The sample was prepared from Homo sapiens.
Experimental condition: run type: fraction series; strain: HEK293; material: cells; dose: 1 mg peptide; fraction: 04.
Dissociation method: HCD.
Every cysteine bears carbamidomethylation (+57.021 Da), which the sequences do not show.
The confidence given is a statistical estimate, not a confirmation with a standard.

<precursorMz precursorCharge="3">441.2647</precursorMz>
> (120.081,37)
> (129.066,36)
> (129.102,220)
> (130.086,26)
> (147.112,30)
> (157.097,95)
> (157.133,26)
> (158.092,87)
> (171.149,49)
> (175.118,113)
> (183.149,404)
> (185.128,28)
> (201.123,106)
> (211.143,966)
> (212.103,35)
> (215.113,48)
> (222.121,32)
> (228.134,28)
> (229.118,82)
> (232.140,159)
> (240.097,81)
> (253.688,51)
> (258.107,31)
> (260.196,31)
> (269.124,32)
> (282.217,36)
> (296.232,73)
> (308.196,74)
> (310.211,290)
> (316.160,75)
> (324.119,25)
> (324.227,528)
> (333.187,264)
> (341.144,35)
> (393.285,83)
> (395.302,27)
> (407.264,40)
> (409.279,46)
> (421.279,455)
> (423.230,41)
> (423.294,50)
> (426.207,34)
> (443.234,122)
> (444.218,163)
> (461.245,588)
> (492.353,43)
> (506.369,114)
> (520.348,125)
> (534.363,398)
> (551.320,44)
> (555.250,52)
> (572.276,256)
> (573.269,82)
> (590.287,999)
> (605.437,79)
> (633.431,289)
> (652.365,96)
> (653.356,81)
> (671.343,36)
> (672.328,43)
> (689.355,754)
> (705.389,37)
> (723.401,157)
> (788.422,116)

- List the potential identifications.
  {"PLIPIVVEQTGR": "very high"}

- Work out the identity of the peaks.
  y1-17 = 158.092, y1 = 175.118, a2 = 183.149, VE-28 internal = 201.123, b2 = 211.143, y2-17 = 215.113, y4-18^2 = 222.121, VE internal = 229.118, y2 = 232.140, EQ-18 internal = 240.097, EQ internal = 258.107, a3 = 296.232, PIV internal = 310.211, y3-17 = 316.160, b3 = 324.227, y3 = 333.187, a4 = 393.285, PIVV internal = 409.279, b4 = 421.279, IPIV internal = 423.294, y4-18 = 443.234, y4-17 = 444.218, y4 = 461.245, a5 = 506.369, b5 = 534.363, y5-18 = 572.276, y5 = 590.287, a6 = 605.437, b6 = 633.431, y6-18 = 671.343, y6-17 = 672.328, y6 = 689.355, y7 = 788.422